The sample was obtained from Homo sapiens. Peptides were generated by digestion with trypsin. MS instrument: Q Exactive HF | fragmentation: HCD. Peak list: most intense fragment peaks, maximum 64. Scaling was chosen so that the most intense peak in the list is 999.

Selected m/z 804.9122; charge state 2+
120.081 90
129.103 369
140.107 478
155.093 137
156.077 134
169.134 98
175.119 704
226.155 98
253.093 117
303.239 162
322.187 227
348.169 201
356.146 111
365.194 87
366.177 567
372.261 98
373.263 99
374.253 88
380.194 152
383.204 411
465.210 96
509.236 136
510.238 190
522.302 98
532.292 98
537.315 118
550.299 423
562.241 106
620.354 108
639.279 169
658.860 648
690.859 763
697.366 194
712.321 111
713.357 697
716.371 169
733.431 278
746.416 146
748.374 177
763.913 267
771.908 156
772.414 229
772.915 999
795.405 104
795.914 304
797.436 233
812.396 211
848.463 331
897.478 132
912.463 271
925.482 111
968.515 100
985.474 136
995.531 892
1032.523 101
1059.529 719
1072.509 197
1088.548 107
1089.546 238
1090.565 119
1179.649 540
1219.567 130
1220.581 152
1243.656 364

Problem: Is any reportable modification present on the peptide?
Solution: Yes; propionylation on K4 and oxidation on M8.

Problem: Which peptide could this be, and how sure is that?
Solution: LDHK[Propionyl]FDLM[Oxidation]YAKR [highly likely, 90%]

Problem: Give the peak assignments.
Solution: 175.12 = y1, 374.25 = y3, 537.32 = y4, 797.44 = y6, 912.46 = y7, 1059.53 = y8, 1243.66 = y9, 690.86 = y10²⁺, 748.37 = y11²⁺, 366.18 = b3, 550.30 = b4, 697.37 = b5, 812.40 = b6, 925.48 = b7, 1072.51 = b8, 620.35 = y5-CH4SO, 848.46 = y7-CH4SO, 995.53 = y8-CH4SO, 1179.65 = y9-CH4SO, 658.86 = y10-CH4SO²⁺, 716.37 = y11-CH4SO²⁺, 348.17 = b3-H2O, 532.29 = b4-H2O, 522.30 = a4, 772.92 = p-CH4SO²⁺, 795.91 = p-H2O²⁺, 510.24 = int. M[Oxidation]YAK, 120.08 = imm. F

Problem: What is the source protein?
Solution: Tubulin alpha chain-like 3 (TUBAL3, A6NHL2), residues 398 to 409; the same sequence is also encoded elsewhere (other genes: 6).

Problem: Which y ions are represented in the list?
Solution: y1, y3, y4, y6, y7, y8, y9, y10 and y11.

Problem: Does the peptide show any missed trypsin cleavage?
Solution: 1 (after K11).